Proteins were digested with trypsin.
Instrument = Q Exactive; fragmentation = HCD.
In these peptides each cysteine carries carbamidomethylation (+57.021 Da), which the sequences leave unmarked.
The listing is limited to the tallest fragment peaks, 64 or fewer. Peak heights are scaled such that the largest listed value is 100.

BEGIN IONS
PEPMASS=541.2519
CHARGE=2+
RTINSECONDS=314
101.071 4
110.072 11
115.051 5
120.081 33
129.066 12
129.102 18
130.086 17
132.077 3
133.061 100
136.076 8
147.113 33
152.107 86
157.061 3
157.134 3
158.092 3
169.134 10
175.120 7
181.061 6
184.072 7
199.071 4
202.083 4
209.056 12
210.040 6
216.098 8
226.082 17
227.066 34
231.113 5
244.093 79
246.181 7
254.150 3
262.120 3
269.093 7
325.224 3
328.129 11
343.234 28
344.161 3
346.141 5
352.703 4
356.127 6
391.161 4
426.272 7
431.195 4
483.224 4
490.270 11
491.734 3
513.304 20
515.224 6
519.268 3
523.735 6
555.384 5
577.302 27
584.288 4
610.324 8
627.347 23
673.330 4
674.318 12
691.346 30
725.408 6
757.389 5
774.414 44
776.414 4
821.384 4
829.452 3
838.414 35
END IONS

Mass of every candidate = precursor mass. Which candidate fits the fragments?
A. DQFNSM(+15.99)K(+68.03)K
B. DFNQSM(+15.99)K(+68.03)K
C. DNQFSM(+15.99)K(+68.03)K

It is A, DQFNSM(+15.99)K(+68.03)K.

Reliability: very strong
Peak identities:
* 101.071 = imm. Q
* 120.081 = imm. F
* 129.102 = y1-H2O+
* 130.086 = y1-NH3+
* 147.113 = y1+
* 184.072 = int NS-H2O
* 202.083 = int NS
* 216.098 = a2+
* 226.082 = b2-H2O+
* 227.066 = b2-NH3+
* 244.093 = b2+
* 262.120 = int FN
* 325.224 = y2-H2O+
* 343.234 = y2+
* 344.161 = int M(+15.99)K(+68.03)
* 391.161 = b3+
* 426.272 = y3-CH4SO+
* 431.195 = int SM(+15.99)K(+68.03)
* 490.270 = y3+
* 513.304 = y4-CH4SO+
* 577.302 = y4+
* 627.347 = y5-CH4SO+
* 673.330 = y5-H2O+
* 674.318 = y5-NH3+
* 691.346 = y5+
* 774.414 = y6-CH4SO+
* 821.384 = y6-NH3+
* 838.414 = y6+